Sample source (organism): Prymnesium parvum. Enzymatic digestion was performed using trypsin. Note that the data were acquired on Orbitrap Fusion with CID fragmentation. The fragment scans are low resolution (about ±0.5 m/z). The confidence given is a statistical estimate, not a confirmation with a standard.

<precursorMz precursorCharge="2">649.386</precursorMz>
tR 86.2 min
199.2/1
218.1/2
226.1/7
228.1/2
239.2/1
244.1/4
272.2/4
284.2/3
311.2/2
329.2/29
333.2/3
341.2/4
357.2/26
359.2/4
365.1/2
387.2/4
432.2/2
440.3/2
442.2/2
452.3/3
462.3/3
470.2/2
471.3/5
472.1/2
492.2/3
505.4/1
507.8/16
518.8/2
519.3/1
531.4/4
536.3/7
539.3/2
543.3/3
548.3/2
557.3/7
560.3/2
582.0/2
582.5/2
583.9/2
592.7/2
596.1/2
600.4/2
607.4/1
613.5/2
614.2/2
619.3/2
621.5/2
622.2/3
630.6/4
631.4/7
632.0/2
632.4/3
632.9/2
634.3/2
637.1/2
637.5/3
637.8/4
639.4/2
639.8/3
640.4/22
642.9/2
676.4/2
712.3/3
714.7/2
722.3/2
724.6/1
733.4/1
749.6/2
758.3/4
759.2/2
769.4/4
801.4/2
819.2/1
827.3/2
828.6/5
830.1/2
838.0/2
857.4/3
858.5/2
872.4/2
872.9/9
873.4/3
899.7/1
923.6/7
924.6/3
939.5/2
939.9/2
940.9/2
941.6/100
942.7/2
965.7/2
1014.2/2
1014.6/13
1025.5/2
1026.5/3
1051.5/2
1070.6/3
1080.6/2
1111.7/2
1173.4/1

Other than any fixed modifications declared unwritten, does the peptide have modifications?
None.

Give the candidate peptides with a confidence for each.
VSGIPTLVVVDAK
Chance of being right: 99%

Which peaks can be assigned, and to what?
226.1 (b3-H2O), 244.1 (b3), 329.2 (a4), 333.2 (y3), 357.2 (b4), 432.2 (y4), 471.3 (y9++), 531.4 (y5), 640.4 (p-H2O++), 923.6 (y9-H2O), 941.6 (y9), 942.7 (y9 isotope), 1080.6 (b11)

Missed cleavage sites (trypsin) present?
It has none.

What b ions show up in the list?
b3, b4 and b11.

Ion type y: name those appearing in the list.
y3, y4, y5 and y9.